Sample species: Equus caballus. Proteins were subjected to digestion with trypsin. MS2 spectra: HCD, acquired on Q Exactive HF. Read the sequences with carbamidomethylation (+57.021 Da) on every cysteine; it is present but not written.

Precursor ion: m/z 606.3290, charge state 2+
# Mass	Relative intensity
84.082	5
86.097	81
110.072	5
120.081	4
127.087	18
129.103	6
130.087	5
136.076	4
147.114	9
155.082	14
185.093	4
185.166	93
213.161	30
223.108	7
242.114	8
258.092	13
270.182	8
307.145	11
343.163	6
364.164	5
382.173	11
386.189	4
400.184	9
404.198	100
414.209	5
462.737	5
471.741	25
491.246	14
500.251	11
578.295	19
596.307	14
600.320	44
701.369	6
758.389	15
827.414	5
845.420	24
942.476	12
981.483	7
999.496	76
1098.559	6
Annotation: 147.114 [y1] | 307.145 [y2] | 404.198 [y3] | 600.320 [y5] | 701.369 [y6] | 758.389 [y7] | 845.420 [y8] | 942.476 [y9] | 471.741 [y9 2+] | 999.496 [y10] | 500.251 [y10 2+] | 1098.559 [y11] | 213.161 [b2] | 270.182 [b3] | 129.103 [y1-H2O] | 130.087 [y1-NH3] | 386.189 [y3-H2O] | 827.414 [y8-H2O] | 414.209 [y8-H2O 2+] | 462.737 [y9-H2O 2+] | 981.483 [y10-H2O] | 491.246 [y10-H2O 2+] | 185.166 [a2] | 127.087 [internal GP-CO] | 155.082 [internal GP] | 185.093 [internal PS] | 242.114 [internal GPS] | 258.092 [internal PC] | 343.163 [internal PSGT] | 84.082 [Imm-K-NH3] | 86.097 [Imm-L/I]
Best match: IVGPSGTPVPCK
Assignment confidence: confident
Alternative assignments: none
Modifications: only the fixed ones | Molecular formula: C53H90N14O16S | Theoretical neutral mass: 1210.6380 Da | Mass error: +4.5 ppm | Bonds covered: 10 of 11 | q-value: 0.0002 | Taxon: Equus caballus | Measured neutral mass: 1210.643 Da | Stretches of unproven order: P8-V9